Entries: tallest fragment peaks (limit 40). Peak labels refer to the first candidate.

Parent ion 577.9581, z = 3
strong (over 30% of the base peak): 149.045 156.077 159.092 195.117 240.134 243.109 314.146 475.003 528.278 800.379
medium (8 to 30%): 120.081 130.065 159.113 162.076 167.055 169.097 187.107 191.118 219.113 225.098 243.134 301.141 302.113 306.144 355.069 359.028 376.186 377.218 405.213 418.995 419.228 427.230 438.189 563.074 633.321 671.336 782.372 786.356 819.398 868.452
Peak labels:
y3+	314.146
y1+	156.077
y2+	243.109
y5+	528.278
y7+	800.379
imm W	159.092
b3-H2O+	240.134
imm F	120.081
y4+	427.230
y6+	671.336
internal DW	302.113
b2+	187.107
y2-H2O+	225.098
y7-H2O+	782.372
a2+	159.113
internal SAF	306.144
b4+	405.213
internal AF-CO	191.118
internal FID	376.186
b2-H2O+	169.097
b7+	819.398
internal AF	219.113
b6+	633.321
a4+	377.218
internal SAFI	419.228
internal IE	243.134
Potential peptides:
1. VSAFIDWIEE(me)TIASH | probable, 90%
Chemical formula: C80H118N18O25 | Mass error: +0.5 ppm | Bonds covered: 11 of 14 | Order not shown by the fragments: V1-S2, A3-F4, I5-D6

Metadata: The sample: organism: human gut microbiota; material: fecal microbes (stool). The sample was digested using trypsin. Acquisition: HCD on Orbitrap Fusion.